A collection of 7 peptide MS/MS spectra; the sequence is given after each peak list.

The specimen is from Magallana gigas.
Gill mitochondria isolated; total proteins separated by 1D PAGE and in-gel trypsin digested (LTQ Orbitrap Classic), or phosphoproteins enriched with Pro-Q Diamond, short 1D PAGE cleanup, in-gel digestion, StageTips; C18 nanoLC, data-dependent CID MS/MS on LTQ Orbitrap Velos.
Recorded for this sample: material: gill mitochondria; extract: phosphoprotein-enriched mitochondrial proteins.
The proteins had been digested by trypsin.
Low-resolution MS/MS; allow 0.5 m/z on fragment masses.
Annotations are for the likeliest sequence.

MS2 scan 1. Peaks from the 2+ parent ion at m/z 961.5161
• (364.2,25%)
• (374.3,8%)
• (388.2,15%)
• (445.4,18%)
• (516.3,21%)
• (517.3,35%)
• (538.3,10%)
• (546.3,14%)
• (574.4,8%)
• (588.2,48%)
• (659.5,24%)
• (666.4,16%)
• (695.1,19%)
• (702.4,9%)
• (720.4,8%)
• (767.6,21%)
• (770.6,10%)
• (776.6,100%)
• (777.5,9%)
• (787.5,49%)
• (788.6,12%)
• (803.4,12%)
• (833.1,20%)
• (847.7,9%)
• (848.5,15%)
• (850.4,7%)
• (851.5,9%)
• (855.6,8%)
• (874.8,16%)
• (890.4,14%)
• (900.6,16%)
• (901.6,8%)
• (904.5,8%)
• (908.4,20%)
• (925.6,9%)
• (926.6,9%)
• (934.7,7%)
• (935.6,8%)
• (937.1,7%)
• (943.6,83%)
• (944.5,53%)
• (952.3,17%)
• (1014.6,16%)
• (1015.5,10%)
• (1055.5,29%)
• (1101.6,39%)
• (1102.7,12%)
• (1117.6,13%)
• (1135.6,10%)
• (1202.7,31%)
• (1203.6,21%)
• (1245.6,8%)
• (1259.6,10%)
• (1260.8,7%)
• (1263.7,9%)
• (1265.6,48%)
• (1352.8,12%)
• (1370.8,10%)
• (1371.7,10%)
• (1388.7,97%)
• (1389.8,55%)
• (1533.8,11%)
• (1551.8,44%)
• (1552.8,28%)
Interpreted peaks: 546.3 is y5, 659.5 is y6 +L, 787.5 is y7 +Q, 900.6 is y8 +I, 1014.6 is y9 +N, 1101.6 is y10 +S, 1202.7 is y11 +T, 1259.6 is y12 +G, 1388.7 is y13 +E, 695.1 is y13(2+), 1551.8 is y14 +Y, 776.6 is y14(2+), 833.1 is y15(2+) +I, 720.4 is b7, 908.4 is b9 +TS, 1135.6 is b11 +NI, 1263.7 is b12 +Q, 1533.8 is y14-18, 516.3 is b5-18, 702.4 is b7-18, 803.4 is b8-18, 890.4 is b9-18, 1117.6 is b11-18, 1245.6 is b12-18, 788.6 is y7 isotope, 901.6 is y8 isotope, 1015.5 is y9 isotope, 1102.7 is y10 isotope, 1203.6 is y11 isotope, 1389.8 is y13 isotope, 1552.8 is y14 isotope
Matches:
1. VGTIYEGTSNIQLNTIAK (near certain, 99%)
Chemical formula: C84H140N22O29; Organism: Magallana gigas; Residues whose order the peaks leave open: V1-T3, N14-K18

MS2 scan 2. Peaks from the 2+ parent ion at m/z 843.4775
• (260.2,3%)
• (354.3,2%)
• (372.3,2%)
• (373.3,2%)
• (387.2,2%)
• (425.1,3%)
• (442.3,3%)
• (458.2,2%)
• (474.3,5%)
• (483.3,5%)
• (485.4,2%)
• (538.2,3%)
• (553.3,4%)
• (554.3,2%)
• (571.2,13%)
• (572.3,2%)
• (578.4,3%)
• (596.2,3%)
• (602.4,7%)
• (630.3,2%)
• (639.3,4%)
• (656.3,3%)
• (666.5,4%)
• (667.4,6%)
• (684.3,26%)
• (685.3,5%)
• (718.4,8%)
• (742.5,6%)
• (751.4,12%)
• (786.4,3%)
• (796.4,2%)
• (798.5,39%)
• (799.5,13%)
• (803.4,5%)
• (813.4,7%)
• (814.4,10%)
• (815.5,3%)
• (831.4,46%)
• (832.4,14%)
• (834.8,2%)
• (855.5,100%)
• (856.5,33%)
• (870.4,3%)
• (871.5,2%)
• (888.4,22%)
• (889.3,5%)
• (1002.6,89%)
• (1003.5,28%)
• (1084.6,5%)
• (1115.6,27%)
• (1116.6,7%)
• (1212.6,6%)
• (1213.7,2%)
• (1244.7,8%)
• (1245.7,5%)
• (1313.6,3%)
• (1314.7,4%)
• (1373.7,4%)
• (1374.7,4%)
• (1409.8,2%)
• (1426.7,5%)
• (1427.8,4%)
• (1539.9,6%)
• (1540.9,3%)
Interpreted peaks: 260.2 is y2 +LK, 373.3 is y3 +I, 474.3 is y4 +T, 602.4 is y5 +Q, 798.5 is y7 +PV, 855.5 is y8 +G, 1002.6 is y9 +F, 1115.6 is y10 +I, 1244.7 is y11 +E, 1373.7 is y12 +E, 751.4 is y13(2+) +Q, 442.3 is b4, 571.2 is b5 +E, 684.3 is b6 +I, 831.4 is b7 +F, 888.4 is b8 +G, 1084.6 is b10 +PV, 1212.6 is b11 +Q, 1313.6 is b12 +T, 1426.7 is b13 +I, 1539.9 is b14 +L, 425.1 is b4-17, 553.3 is b5-18, 667.4 is b6-17, 813.4 is b7-18, 814.4 is b7-17, 870.4 is b8-18, 1409.8 is b13-17, 656.3 is a6, 803.4 is a7, 572.3 is b5 isotope, 685.3 is b6 isotope, 799.5 is y7 isotope, 815.5 is b7-17 isotope, 832.4 is b7 isotope, 856.5 is y8 isotope, 889.3 is b8 isotope, 1003.5 is y9 isotope, 1116.6 is y10 isotope, 1213.7 is b11 isotope, 1245.7 is y11 isotope, 1374.7 is y12 isotope, 1427.8 is b13 isotope, 1540.9 is b14 isotope
Matches:
1. IAQEEIFGPVQTILK (near certain, 99%)
Chemical formula: C78H128N18O23; Residues whose order the peaks leave open: I1-A2, P9-V10

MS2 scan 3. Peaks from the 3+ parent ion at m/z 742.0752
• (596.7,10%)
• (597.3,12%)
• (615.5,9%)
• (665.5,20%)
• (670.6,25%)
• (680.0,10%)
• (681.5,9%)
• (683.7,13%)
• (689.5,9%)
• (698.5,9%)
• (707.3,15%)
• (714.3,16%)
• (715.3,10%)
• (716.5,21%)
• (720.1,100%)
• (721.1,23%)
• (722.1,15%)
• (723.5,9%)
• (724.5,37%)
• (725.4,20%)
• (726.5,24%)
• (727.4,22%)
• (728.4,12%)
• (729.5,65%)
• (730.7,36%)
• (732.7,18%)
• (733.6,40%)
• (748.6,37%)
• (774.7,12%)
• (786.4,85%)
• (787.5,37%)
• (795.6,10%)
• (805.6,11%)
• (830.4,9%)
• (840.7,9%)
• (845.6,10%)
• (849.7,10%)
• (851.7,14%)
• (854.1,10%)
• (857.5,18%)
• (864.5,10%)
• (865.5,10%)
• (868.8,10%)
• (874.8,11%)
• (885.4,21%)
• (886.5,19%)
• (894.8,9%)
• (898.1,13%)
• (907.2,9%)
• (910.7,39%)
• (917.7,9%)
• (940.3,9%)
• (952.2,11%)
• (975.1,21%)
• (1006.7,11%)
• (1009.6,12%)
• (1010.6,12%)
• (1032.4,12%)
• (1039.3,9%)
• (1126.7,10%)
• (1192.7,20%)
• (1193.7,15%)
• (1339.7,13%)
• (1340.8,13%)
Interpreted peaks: 615.5 is y5, 729.5 is y6 +N, 786.4 is y7 +G, 885.4 is y8 +V, 1032.4 is y9 +F, 1192.7 is b11, 1339.7 is b12 +F, 670.6 is b12(2+), 720.1 is b13(2+) +V, 748.6 is b14(2+) +G, 805.6 is b15(2+) +N, 854.1 is b16(2+) +P, 910.7 is b17(2+) +L, 975.1 is b18(2+) +E, 787.5 is y7 isotope, 1193.7 is b11 isotope, 1340.8 is b12 isotope
Matches:
1. LADLPVLEELVFVGNPLEEK (very likely, 90%)
Chemical formula: C103H166N22O32; Residues whose order the peaks leave open: L1-V11, E19-K20

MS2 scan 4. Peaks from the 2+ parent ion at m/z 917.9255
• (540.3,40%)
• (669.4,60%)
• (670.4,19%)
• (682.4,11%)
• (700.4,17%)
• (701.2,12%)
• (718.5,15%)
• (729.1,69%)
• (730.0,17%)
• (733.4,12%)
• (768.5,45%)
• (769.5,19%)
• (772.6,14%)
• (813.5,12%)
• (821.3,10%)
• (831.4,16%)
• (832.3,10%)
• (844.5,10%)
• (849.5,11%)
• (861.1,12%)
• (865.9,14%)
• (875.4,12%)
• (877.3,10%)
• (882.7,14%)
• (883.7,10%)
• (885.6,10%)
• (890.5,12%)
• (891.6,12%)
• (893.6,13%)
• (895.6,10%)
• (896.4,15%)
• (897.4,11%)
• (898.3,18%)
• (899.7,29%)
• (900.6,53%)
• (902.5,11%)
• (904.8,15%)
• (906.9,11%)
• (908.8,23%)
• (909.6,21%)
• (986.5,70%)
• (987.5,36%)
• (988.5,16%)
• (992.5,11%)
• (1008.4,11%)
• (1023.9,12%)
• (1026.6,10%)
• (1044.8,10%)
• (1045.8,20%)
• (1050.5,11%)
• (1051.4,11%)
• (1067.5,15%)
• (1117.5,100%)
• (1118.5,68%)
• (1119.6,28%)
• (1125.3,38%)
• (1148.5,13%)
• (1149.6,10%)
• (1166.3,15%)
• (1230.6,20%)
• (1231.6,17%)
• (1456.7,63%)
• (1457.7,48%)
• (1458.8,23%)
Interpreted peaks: 540.3 is y4, 669.4 is y5 +E, 768.5 is y6 +V, 986.5 is y8 +AF, 1117.5 is y9 +M, 1230.6 is y10 +I, 1456.7 is y12 +PE, 729.1 is y12(2+), 772.6 is y13(2+) +S, 844.5 is y15(2+) +GS, 718.5 is b7, 849.5 is b8 +M, 1067.5 is b10 +AF, 700.4 is b7-18, 831.4 is b8-18, 1148.5 is b11-18, 908.8 is p-18(2+), 670.4 is y5 isotope, 769.5 is y6 isotope, 832.3 is b8-18 isotope, 987.5 is y8 isotope, 1118.5 is y9 isotope, 1149.6 is b11-18 isotope, 1231.6 is y10 isotope, 1457.7 is y12 isotope
Matches:
1. FGSSPEIMAFVESMFR (near certain, 99%)
Chemical formula: C83H123N19O24S2; Residues whose order the peaks leave open: G2-S3, P5-E6, A9-F10, S13-R16

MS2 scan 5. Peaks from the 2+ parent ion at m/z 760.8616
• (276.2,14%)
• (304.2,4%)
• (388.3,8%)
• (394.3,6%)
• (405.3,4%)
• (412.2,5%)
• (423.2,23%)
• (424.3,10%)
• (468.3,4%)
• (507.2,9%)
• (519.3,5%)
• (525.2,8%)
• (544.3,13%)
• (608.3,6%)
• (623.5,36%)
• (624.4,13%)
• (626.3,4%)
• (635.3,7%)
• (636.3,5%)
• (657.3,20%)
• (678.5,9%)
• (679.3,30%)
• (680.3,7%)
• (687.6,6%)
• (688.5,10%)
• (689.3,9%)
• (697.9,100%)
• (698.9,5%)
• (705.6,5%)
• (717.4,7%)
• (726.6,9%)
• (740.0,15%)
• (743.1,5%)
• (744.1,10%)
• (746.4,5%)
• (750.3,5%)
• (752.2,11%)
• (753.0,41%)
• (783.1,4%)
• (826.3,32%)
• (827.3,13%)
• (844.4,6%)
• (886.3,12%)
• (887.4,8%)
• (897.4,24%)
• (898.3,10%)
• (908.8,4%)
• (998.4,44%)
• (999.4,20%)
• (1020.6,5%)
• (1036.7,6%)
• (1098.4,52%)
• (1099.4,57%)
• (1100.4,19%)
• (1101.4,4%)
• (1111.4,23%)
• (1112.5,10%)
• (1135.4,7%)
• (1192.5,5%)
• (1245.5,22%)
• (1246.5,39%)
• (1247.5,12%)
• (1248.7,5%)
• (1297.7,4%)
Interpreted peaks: 507.2 is y4, 886.3 is y7 +EYS, 1098.4 is y9 +PD, 1245.5 is y10 +F, 623.5 is y10(2+), 276.2 is b2 +FK, 423.2 is b3 +F, 635.3 is b5 +PD, 304.2 is y2-18, 405.3 is b3-18, 746.4 is b6-18, 678.5 is b11(2+) or y11-18(2+), 887.4 is y7 isotope
Matches:
1. FKFPDEYSANRF (near certain, 99%)
Chemical formula: C72H97N17O20; Residues whose order the peaks leave open: F1-K2, P4-D5, E6-S8, A9-F12

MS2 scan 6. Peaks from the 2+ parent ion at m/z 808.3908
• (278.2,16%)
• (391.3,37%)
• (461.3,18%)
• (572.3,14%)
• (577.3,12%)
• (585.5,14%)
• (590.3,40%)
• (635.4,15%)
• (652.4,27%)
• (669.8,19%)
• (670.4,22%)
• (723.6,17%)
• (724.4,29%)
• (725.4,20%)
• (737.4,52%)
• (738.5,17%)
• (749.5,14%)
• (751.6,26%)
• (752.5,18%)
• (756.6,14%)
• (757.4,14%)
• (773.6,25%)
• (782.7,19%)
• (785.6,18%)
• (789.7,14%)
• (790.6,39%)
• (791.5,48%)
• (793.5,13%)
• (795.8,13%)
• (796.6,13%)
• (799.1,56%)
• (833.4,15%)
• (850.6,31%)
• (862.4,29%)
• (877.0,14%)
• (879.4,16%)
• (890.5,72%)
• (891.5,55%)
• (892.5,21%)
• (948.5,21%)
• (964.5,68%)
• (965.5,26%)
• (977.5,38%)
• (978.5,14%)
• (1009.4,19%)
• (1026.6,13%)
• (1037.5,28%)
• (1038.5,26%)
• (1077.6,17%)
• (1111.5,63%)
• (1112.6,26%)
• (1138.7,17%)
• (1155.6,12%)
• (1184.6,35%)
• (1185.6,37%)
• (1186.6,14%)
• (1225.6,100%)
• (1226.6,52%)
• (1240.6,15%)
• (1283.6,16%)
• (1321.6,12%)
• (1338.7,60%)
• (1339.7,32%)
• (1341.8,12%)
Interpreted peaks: 461.3 is y4, 590.3 is y5 +E, 737.4 is y6 +F, 850.6 is y7 +L, 964.5 is y8 +N, 1111.5 is y9 +F, 1225.6 is y10 +N, 1338.7 is y11 +L, 751.6 is y12(2+) +Y, 278.2 is b2 +NY, 391.3 is b3 +L, 652.4 is b5 +NF, 879.4 is b7 +NL, 1026.6 is b8 +F, 1155.6 is b9 +E, 1283.6 is b10 +Q, 833.4 is y7-17, 1321.6 is y11-17, 635.4 is b5-17, 749.5 is b6-17, 862.4 is b7-17, 1009.4 is b8-17, 1138.7 is b9-17, 799.1 is p-18(2+), 738.5 is y6 isotope, 965.5 is y8 isotope, 1112.6 is y9 isotope, 1226.6 is y10 isotope, 1339.7 is y11 isotope
Matches:
1. NYLNFNLFEQADK (near certain, 99%)
Chemical formula: C74H106N18O23; Residues whose order the peaks leave open: A11-K13

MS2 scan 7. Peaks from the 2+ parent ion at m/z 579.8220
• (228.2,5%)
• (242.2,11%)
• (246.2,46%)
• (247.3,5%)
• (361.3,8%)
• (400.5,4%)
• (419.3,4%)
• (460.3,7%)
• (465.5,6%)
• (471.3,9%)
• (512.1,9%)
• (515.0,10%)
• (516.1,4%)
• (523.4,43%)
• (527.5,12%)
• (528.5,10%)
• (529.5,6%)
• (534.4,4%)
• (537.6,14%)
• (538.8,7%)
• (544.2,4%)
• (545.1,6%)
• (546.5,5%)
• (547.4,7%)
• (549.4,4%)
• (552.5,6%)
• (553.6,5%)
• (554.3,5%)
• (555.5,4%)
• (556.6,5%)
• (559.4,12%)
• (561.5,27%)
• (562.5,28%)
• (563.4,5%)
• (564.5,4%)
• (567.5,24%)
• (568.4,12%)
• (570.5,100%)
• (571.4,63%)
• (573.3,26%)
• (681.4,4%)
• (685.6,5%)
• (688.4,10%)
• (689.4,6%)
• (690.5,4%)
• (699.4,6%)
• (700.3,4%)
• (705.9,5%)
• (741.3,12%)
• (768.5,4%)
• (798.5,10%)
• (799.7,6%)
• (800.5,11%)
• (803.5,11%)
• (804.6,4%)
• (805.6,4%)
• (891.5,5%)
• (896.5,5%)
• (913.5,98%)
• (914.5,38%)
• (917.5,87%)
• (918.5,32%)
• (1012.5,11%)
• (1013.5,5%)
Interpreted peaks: 246.2 is y2 +VK, 361.3 is y3 +D, 460.3 is y4 +V, 559.4 is y5 +V, 688.4 is y6 +E, 803.5 is y7 +D, 917.5 is y8 +N, 523.4 is y9(2+) +K, 242.2 is b2 +IK, 471.3 is b4 +ND, 699.4 is b6 +EV, 798.5 is b7 +V, 913.5 is b8 +D, 1012.5 is b9 +V, 228.2 is y2-18, 681.4 is b6-18, 896.5 is b8-17, 570.5 is p-18(2+), 689.4 is y6 isotope, 804.6 is y7 isotope, 914.5 is b8 isotope, 918.5 is y8 isotope, 1013.5 is b9 isotope
Matches:
1. IKNDEVVDVK (near certain, 99%)
Chemical formula: C50H87N13O18; Residues whose order the peaks leave open: none